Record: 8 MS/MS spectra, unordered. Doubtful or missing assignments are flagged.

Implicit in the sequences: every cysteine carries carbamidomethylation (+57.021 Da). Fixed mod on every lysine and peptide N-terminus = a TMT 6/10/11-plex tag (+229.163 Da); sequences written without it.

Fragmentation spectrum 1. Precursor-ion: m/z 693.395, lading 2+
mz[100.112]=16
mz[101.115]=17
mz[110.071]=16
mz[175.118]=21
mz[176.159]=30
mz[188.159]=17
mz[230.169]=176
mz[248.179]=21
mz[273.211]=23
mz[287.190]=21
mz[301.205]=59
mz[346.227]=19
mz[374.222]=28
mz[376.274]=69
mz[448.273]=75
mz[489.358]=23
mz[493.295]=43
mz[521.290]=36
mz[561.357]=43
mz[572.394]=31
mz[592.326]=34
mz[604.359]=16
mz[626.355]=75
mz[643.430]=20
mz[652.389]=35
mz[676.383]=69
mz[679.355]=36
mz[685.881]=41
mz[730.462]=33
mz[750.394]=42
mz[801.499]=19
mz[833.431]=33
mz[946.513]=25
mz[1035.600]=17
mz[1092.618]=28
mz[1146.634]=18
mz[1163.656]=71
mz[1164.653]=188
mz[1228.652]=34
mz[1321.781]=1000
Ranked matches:
  GSFASAM(ox)LK, probability 90%
Intensity explained: 27% | Source protein: Integrin alpha-2 domain-containing protein (NEMVEDRAFT_v1g238305, A7RHH6) | Position in protein: 644-652 | Species: Nematostella vectensis
Labelled peaks:
- tag ion, 230.169
- y1, 376.274
- a3, 493.295
- b6, 750.394
- b3, 521.290
- b5, 679.355
- b4, 592.326
- b7-CH4SO, 833.431
- y5-CH4SO, 730.462
- y3-CH4SO, 572.394
- b2, 374.222
- b8-CH4SO, 946.513
- y2, 489.358
- b1, 287.190
- y4-CH4SO, 643.430
- a2, 346.227
- y6-CH4SO, 801.499
- y8-CH4SO, 1035.600

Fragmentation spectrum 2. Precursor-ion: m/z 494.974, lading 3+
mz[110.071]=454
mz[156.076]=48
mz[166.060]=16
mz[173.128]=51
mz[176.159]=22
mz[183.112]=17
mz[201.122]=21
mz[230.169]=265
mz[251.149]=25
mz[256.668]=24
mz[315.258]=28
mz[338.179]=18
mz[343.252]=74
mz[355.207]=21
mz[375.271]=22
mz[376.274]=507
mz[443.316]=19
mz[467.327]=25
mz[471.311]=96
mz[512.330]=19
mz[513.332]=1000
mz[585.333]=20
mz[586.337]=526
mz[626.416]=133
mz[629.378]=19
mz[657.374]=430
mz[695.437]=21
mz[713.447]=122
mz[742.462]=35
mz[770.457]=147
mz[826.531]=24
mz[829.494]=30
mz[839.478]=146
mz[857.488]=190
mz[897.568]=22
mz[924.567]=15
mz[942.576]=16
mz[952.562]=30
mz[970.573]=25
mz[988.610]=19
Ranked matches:
  LQDALSLHK, probability 99%
Intensity explained: 95% | Source protein: Spectrin beta chain (NEMVEDRAFT_v1g165235, A7S1C0) | Position in protein: 818-826 | Species: Nematostella vectensis
Labelled peaks:
- y2, 513.332
- b3, 586.337
- y1, 376.274
- imm(H), 110.071
- b4, 657.374
- tag ion, 230.169
- b6, 857.488
- b5, 770.457
- b6-H2O, 839.478
- y3, 626.416
- y4, 713.447
- b2, 471.311
- b1, 343.252
- LS-CO internal, 173.128
- a5, 742.462
- b7-H2O, 952.562
- a6, 829.494
- a1, 315.258
- LH internal, 251.149
- b7, 970.573
- y5, 826.531
- y6, 897.568
- y4-H2O, 695.437
- LS internal, 201.122
- a2, 443.316
- a4, 629.378
- SLH internal, 338.179
- LS-H2O internal, 183.112
- a7, 942.576

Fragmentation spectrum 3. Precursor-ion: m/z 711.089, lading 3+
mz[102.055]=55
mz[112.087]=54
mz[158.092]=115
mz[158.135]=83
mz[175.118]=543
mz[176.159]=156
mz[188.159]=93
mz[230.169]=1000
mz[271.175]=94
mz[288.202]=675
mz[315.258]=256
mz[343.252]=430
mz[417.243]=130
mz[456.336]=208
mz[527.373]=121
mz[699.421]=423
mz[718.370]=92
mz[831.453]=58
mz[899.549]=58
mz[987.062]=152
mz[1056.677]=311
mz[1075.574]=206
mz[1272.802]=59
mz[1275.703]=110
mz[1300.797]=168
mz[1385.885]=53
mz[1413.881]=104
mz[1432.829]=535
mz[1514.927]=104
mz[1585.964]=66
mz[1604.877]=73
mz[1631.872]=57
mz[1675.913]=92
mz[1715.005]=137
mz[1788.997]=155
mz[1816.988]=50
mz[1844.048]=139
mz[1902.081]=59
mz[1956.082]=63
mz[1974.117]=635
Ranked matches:
  ILAGDKPFITAEELR, probability 99%
Intensity explained: 81%
Labelled peaks:
- tag ion, 230.169
- y2, 288.202
- y1, 175.118
- y10, 1432.829
- b1, 343.252
- b5, 699.421
- b6, 1056.677
- a1, 315.258
- b2, 456.336
- y9, 1075.574
- b8, 1300.797
- y14, 1788.997
- b13, 1844.048
- b12, 1715.005
- y3, 417.243
- b3, 527.373
- y1-NH3, 158.092
- b9, 1413.881
- b10, 1514.927
- y2-NH3, 271.175
- y6, 718.370
- y13, 1675.913
- y12, 1604.877
- b11, 1585.964
- a8, 1272.802
- y7, 831.453
- imm(E), 102.055
- imm(R-NH3), 112.087
- a9, 1385.885

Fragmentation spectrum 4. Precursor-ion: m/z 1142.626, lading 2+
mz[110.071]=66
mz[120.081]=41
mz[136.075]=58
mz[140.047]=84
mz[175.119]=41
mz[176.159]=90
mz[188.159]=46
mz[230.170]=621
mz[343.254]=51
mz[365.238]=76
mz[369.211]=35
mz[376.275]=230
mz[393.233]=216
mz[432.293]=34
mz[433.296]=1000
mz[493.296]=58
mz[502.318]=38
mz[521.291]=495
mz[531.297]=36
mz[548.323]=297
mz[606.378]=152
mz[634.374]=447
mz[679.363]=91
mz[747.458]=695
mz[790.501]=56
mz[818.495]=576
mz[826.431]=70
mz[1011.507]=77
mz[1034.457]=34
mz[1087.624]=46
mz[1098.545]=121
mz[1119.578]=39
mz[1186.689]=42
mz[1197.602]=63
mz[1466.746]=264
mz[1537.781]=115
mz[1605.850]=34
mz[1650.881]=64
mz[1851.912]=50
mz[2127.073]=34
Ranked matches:
  YQILAPTAVSGQFMDGK, probability 99%
Intensity explained: 90% | Source protein: Myosin motor domain-containing protein (NEMVEDRAFT_v1g60683, A7RUF8) | Position in protein: 5-21 | Species: Nematostella vectensis
Labelled peaks:
- y2, 433.296
- b4, 747.458
- tag ion, 230.170
- b5, 818.495
- b2, 521.291
- b3, 634.374
- y3, 548.323
- y12, 1466.746
- y1, 376.275
- b1, 393.233
- a3, 606.378
- y8, 1098.545
- y13, 1537.781
- y4, 679.363
- y7, 1011.507
- a1, 365.238
- y5, 826.431
- y14, 1650.881
- y9, 1197.602
- a2, 493.296
- imm(Y), 136.075
- a5, 790.501
- b8, 1087.624
- b9, 1186.689
- imm(F), 120.081
- y3-NH3, 531.297
- PTAV internal, 369.211

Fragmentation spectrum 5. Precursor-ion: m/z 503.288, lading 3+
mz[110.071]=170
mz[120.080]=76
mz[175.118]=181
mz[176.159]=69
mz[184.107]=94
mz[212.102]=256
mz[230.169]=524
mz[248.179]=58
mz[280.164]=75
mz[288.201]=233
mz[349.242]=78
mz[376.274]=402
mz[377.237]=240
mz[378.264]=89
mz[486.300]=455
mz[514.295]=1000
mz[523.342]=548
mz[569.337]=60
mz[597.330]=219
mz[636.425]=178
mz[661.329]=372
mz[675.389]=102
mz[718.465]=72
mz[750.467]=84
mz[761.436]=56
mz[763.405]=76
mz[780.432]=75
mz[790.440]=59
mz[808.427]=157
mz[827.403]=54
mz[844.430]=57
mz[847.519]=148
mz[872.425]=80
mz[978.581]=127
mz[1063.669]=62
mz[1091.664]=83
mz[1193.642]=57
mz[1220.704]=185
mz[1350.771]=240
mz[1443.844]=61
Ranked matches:
  FHM(ox)PNIFK, probability 99%
Intensity explained: 71% | Source protein: Anoctamin (NEMVEDRAFT_v1g79192, A7REV0) | Position in protein: 90-97 | Species: Nematostella vectensis
Labelled peaks:
- b2, 514.295
- y2, 523.342
- tag ion, 230.169
- a2, 486.300
- y1, 376.274
- b3, 661.329
- PN internal, 212.102
- b1, 377.237
- b3-CH4SO, 597.330
- y3, 636.425
- imm(H), 110.071
- b5-CH4SO, 808.427
- y5, 847.519
- PN-CO internal, 184.107
- y4, 750.467
- b5, 872.425
- a1, 349.242
- imm(F), 120.080
- a5, 844.430

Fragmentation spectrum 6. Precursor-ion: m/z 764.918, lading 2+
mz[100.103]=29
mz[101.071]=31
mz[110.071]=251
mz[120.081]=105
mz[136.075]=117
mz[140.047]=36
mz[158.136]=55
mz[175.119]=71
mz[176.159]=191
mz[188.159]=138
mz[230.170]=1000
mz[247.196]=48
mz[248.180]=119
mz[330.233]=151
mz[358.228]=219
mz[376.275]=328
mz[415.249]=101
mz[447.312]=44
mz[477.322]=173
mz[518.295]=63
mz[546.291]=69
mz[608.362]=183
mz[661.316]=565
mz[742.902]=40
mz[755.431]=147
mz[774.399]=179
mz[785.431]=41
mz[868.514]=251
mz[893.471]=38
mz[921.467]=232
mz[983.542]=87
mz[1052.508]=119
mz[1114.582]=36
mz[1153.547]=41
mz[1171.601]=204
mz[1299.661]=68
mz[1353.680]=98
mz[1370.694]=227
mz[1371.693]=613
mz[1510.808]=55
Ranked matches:
  QGMDLFMTK, probability 99%
Intensity explained: 66% | Source protein: Uncharacterized protein (NEMVEDRAFT_v1g118966, A7SHV1) | Position in protein: 259-267 | Species: Nematostella vectensis
Labelled peaks:
- tag ion, 230.170
- b4, 661.316
- y1, 376.275
- y5, 868.514
- b6, 921.467
- b1, 358.228
- y8, 1171.601
- y3, 608.362
- b5, 774.399
- y2, 477.322
- a1, 330.233
- y4, 755.431
- b7, 1052.508
- imm(F), 120.081
- b2, 415.249
- y6, 983.542
- b3, 546.291
- a3, 518.295
- b8, 1153.547
- a6, 893.471
- y7, 1114.582
- imm(Q), 101.071

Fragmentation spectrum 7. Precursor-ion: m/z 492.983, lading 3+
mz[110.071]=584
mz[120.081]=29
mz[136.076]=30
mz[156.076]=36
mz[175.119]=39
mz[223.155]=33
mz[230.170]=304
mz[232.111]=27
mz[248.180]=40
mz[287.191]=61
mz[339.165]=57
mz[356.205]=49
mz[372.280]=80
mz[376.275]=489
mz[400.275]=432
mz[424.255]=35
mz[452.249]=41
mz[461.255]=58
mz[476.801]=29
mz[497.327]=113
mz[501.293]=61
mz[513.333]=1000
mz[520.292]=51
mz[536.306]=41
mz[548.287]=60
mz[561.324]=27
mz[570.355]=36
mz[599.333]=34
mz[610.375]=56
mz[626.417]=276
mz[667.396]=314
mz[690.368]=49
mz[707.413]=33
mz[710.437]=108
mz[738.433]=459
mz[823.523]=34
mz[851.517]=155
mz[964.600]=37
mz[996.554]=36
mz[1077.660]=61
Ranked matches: none found

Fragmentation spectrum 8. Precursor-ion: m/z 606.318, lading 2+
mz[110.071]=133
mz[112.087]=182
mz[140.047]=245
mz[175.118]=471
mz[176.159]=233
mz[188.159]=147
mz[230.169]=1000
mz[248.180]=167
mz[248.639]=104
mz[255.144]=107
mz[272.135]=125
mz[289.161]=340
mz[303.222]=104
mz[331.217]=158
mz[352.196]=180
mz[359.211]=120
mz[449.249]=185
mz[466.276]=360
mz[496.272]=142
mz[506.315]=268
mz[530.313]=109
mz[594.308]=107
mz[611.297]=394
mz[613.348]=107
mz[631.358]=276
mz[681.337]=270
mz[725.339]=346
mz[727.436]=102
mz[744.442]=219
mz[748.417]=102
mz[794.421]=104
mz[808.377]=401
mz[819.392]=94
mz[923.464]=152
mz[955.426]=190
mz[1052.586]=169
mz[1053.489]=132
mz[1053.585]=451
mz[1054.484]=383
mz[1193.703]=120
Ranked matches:
  YSNSIENR, probability 90%
Intensity explained: 32% | Source protein: SRA1/Sec31 domain-containing protein (NEMVEDRAFT_v1g237962, A7RFY5) | Position in protein: 378-385 | Species: Nematostella vectensis
Labelled peaks:
- tag ion, 230.169
- y1, 175.118
- y2, 289.161
- b4, 681.337
- imm(R-NH3), 112.087
- b6, 923.464
- y2-NH3, 272.135
- b3, 594.308
- b5, 794.421
- y7, 819.392

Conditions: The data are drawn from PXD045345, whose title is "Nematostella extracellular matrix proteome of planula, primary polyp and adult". The sample was taken from Nematostella vectensis. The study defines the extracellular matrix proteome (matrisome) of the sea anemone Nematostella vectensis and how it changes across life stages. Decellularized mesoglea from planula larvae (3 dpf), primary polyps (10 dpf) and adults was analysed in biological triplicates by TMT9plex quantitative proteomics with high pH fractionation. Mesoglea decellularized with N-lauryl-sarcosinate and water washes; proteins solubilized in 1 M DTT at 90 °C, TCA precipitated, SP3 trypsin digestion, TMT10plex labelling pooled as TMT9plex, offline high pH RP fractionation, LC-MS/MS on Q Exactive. Proteins were digested with trypsin. MS instrument: Q Exactive.